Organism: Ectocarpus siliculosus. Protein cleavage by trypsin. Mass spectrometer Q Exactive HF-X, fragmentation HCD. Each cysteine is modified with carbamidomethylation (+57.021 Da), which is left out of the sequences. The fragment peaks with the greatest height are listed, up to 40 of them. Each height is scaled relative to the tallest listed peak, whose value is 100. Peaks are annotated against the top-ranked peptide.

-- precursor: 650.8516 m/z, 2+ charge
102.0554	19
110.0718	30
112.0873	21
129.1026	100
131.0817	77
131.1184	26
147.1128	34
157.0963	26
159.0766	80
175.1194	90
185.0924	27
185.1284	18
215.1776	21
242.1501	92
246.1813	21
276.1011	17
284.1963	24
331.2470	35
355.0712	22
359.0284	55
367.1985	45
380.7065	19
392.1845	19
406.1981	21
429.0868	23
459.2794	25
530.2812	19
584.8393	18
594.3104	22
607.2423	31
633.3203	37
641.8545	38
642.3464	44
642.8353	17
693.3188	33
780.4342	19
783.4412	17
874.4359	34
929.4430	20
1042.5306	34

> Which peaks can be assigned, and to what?
- y_1, 175.1194
- y_3, 459.2794
- y_6^2, 380.7065
- y_9^2, 530.2812
- y_10^2, 594.3104
- b_2, 242.1501
- b_6, 642.3464
- y_8-17, 929.4430
- y_9-17, 1042.5306
- E immonium, 102.0554
- R-17 immonium, 112.0873

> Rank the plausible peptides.
LQLGETAEQRR
ID confidence: very strong

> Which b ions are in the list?
b2 and b6.

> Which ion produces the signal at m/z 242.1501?
At m/z 242.1501: b_2, corresponding to the first 2 residues (LQ), charge 1+.

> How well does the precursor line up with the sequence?
The deviation from the calculated m/z of 650.8520 is -0.7 ppm.